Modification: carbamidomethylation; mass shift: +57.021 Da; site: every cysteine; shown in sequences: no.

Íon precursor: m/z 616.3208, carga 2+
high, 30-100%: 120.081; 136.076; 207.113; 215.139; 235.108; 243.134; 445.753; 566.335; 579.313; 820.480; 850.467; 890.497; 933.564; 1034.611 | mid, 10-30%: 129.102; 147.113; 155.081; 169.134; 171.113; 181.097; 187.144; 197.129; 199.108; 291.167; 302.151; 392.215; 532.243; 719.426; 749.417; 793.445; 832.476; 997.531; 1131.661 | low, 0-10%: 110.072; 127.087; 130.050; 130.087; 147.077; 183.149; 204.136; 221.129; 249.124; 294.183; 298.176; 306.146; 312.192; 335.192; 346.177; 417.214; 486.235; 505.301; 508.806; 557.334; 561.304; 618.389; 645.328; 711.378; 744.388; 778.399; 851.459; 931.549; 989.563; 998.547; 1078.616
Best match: AYFTGLPFTSK
Conf.: very high
Modified residues: none; Elemental formula: C60H86N12O16; Precursor mass error: -1.2 ppm; Bonds covered: 6 of 10; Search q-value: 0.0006
Labelled peaks: a2 = 207.113 | y5 = 579.313 | imm(F) = 120.081 | imm(Y) = 136.076 | b2 = 235.108 | y8 = 850.467 | y7 = 749.417 | y9 = 997.531 | y1-H2O = 129.102 | y1 = 147.113 | y3 = 335.192 | y1-NH3 = 130.087 | y5-H2O = 561.304 | int(FTG) = 306.146 | int(PFT) = 346.177

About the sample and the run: The sample was digested using trypsin. Fragmentation = HCD.